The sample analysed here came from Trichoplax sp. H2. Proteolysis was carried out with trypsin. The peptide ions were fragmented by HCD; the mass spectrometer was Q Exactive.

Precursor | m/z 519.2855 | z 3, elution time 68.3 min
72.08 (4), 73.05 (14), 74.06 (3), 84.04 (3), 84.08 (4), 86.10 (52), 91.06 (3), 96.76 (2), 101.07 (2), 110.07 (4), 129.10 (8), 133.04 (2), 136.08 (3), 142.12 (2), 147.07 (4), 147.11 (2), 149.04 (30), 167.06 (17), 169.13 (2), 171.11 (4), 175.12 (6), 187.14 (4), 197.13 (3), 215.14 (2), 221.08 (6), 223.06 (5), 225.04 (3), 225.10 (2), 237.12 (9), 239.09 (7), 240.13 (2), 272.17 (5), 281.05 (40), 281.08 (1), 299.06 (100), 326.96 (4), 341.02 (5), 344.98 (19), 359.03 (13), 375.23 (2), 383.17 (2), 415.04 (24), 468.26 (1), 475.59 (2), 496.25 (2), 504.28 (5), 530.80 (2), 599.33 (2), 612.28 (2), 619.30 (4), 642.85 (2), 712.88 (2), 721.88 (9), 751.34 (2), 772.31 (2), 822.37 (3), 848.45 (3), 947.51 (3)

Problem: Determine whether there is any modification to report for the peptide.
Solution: No reportable modification.

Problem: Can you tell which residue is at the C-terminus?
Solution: Arginine [R].

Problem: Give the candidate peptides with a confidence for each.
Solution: IGTSHLVTKDESIR (almost certain, 99%)

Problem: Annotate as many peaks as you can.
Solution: 72.08 (immonium V) | 74.06 (immonium T) | 84.04 (immonium E-H2O) | 84.08 (immonium K-NH3) | 86.10 (immonium L/I) | 110.07 (immonium H) | 171.11 (b2) | 175.12 (y1) | 375.23 (y3) | 383.17 (int. GTSH) | 468.26 (a5) | 496.25 (b5) | 504.28 (y4) | 530.80 (y9 2+) | 599.33 (y10 2+) | 619.30 (y5) | 642.85 (y11 2+) | 712.88 (y13-H2O 2+) | 721.88 (y13 2+) | 848.45 (y7) | 947.51 (y8)

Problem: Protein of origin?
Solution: Ribosomal protein L11 (TRIADDRAFT_33922, B3SDH7, Trichoplax adhaerens), residues 140 to 153.

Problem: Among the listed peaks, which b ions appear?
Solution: b2 and b5.